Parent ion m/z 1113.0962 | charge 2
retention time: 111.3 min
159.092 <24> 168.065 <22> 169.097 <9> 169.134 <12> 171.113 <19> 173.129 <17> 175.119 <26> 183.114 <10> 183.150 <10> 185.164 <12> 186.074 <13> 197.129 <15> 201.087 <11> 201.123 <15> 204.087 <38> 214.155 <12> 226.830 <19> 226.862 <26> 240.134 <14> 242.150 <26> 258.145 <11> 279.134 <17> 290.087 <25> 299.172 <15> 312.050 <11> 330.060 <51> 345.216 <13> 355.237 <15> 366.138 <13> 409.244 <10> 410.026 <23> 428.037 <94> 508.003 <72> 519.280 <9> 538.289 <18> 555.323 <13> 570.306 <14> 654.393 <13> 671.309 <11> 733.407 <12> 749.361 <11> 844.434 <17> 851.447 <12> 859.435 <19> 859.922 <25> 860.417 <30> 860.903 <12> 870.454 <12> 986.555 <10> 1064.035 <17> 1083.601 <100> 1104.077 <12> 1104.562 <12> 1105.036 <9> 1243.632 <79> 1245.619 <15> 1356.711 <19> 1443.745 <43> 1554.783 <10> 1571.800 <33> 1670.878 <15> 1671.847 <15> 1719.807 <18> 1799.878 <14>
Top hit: QLLAEVQSIC(cam)PPGVTIMNVR
Estimated confidence: 99%
Formula: C96H165N27O29S2; Calculated mass: 2224.1708 Da; Mass error: +3.2 ppm; Cleavages seen: 13 of 19; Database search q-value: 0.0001; Residues whose order the peaks leave open: Q1-L2, P12-V14, T15-I16, M17-V19
Fragment annotation: 175.119 [y1] | 214.155 [a2] | 240.134 [int GVT-H2O] | 242.150 [b2] | 258.145 [int GVT] | 355.237 [b3] | 409.244 [b4-NH3] | 519.280 [y4] | 538.289 [b5-NH3] | 555.323 [b5] | 654.393 [b6] | 733.407 [y6] | 851.447 [b8-H2O] | 986.555 [y9] | 1083.601 [y10] | 1104.077 [prec-H2O++] | 1104.562 [prec-NH3++] | 1243.632 [y11] | 1356.711 [y12] | 1443.745 [y13] | 1554.783 [y14-NH3] | 1571.800 [y14] | 1670.878 [y15] | 1799.878 [y16]

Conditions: The material is from Escherichia coli. Sample details: material: cells. Proteins were subjected to digestion with trypsin. Peptide fragmentation: HCD.